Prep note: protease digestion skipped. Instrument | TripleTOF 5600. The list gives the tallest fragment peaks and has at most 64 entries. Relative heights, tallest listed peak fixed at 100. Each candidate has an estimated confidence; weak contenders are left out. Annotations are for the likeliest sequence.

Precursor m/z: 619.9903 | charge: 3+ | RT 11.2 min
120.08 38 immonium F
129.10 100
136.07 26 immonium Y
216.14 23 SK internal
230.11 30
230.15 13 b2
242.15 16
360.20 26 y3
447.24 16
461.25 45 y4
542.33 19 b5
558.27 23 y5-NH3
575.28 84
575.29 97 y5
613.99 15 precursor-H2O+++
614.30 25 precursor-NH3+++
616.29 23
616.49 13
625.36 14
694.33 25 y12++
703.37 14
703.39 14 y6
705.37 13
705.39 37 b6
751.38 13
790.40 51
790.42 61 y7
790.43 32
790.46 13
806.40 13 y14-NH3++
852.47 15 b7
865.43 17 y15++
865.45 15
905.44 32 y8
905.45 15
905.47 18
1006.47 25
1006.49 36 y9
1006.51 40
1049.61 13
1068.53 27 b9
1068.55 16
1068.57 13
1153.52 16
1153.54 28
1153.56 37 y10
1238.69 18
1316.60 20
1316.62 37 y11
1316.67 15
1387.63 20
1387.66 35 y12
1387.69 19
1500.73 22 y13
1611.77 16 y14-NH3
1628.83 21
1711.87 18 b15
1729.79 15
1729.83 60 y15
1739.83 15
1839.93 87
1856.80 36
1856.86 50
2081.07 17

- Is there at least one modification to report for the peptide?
  No reportable modification.

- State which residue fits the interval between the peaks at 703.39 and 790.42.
  Spacing 87.03 -> serine (S), residue mass 87.03.

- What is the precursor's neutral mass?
  With 1.00728 as the proton mass, (m/z − 1.00728) × 3 = 1856.949 Da.

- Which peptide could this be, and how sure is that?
  KTQLAYFTDSKNTGRQ [99%]

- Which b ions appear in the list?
  b2, b5, b6, b7, b9 and b15.